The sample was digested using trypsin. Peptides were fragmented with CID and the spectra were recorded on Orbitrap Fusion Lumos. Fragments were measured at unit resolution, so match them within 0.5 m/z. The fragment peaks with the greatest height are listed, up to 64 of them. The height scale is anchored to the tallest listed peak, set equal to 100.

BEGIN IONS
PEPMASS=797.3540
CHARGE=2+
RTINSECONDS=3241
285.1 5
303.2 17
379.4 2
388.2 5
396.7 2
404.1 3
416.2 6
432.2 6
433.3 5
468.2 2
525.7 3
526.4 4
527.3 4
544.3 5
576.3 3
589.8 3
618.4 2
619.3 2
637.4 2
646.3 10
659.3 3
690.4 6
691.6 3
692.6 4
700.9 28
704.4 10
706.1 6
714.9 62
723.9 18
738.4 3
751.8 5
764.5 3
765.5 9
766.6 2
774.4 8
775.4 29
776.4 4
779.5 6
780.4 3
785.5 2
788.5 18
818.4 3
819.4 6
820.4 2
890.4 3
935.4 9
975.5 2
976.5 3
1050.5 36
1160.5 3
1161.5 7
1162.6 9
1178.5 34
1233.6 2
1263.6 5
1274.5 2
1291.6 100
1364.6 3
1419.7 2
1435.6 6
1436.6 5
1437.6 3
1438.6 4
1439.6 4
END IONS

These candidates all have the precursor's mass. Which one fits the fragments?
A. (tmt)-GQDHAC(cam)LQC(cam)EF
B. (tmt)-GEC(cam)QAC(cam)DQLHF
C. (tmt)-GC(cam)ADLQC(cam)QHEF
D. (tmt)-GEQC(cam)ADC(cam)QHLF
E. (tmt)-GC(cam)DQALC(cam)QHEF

Option B.

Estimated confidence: 99%
Annotated peaks:
303.2	y2
544.3	y4
659.3	y5
819.4	y6
890.4	y7
1178.5	y9
589.8	y9++
576.3	b3
704.4	b4
775.4	b5
935.4	b6
1050.5	b7
1291.6	b9
714.9	b10++
285.1	y2-H2O
526.4	y4-H2O
527.3	y4-NH3
1274.5	b9-NH3
388.2	a2
1263.6	a9
788.5	parent-H2O++
776.4	b5 iso1
820.4	y6 iso1